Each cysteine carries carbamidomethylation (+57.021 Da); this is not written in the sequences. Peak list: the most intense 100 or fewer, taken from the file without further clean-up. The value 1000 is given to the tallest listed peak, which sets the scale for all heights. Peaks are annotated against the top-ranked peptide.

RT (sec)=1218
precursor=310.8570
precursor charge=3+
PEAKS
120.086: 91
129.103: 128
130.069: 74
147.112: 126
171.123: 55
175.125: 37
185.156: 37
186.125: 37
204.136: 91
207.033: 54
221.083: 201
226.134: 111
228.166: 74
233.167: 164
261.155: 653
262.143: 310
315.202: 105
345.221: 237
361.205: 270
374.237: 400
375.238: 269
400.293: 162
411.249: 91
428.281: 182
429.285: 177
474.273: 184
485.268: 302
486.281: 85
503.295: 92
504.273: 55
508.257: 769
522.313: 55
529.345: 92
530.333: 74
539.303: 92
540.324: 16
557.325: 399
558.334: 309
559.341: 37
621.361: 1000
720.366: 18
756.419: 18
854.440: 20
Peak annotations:
| m/z | ion |
|---|---|
| 261.16 | y3 |
| 374.24 | y4 |
| 557.33 | b5 |
| 485.27 | y5-H2O |
| 428.28 | b4 |
| 400.29 | a4 |
| 129.10 | y1-H2O |
| 147.11 | y1 |
| 315.20 | b3 |
| 539.30 | b5-H2O |
| 204.14 | y2 |
| 411.25 | b4-NH3 |
| 228.17 | b2 |
| 186.13 | y2-H2O |
Candidates, best first: {"KVSLELGGK": "confident, 99%"}
Calculated monoisotopic mass: 929.5546 Da
Backbone bonds with an ion: 7 of 8
Observed mass: 929.549 Da
Order not fixed by the main ion series: K1-V2

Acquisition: Proteins were subjected to digestion with trypsin.